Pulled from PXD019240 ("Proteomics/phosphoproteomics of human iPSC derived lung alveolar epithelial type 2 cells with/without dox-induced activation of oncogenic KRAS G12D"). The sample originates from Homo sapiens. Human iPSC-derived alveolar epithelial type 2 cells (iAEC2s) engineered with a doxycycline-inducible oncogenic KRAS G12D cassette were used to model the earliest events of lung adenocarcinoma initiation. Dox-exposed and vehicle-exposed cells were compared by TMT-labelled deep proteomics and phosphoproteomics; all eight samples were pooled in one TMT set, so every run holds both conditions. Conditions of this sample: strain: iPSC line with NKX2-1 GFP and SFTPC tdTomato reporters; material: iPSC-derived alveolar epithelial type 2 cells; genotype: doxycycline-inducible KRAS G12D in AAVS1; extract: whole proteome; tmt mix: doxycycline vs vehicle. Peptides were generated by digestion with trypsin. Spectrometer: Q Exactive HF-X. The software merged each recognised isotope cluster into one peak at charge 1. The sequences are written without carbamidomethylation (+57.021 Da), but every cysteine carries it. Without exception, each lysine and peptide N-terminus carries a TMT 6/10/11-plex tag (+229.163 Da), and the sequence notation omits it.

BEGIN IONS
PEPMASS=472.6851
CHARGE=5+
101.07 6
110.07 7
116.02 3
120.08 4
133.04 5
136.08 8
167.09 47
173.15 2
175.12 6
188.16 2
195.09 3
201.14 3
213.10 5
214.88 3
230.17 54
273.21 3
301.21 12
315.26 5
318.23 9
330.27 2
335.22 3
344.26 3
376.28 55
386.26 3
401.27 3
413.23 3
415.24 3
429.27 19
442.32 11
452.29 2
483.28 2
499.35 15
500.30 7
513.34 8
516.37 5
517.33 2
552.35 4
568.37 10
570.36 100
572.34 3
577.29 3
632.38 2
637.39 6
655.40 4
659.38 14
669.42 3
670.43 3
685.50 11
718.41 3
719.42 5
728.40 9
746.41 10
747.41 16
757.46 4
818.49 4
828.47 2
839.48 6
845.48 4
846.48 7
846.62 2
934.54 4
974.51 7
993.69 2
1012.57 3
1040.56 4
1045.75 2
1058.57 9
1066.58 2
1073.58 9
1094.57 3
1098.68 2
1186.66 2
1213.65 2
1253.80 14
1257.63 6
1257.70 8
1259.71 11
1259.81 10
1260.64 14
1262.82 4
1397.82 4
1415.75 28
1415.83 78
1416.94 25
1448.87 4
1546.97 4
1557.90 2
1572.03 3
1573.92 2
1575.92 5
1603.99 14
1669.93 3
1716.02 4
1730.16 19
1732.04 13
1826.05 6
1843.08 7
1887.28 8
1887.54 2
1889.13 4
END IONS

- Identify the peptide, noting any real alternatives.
  AQAQQGHRPYFLKK (99%)

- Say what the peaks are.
  imm. Q 101.07, imm. H 110.07, imm. F 120.08, imm. Y 136.08, whole tag 230.17, a1+ 273.21, b1+ 301.21, y1+ 376.28, a2+ 401.27, b2+ 429.27, b3-NH3+ 483.28, b3+ 500.30, y3+ 846.62, y4+ 993.69, y6+ 1253.80, y8+ 1546.97, y9+ 1603.99, y10+ 1732.04, y11-NH3+ 1843.08

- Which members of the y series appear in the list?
  y1, y3, y4, y6, y8, y9 and y10.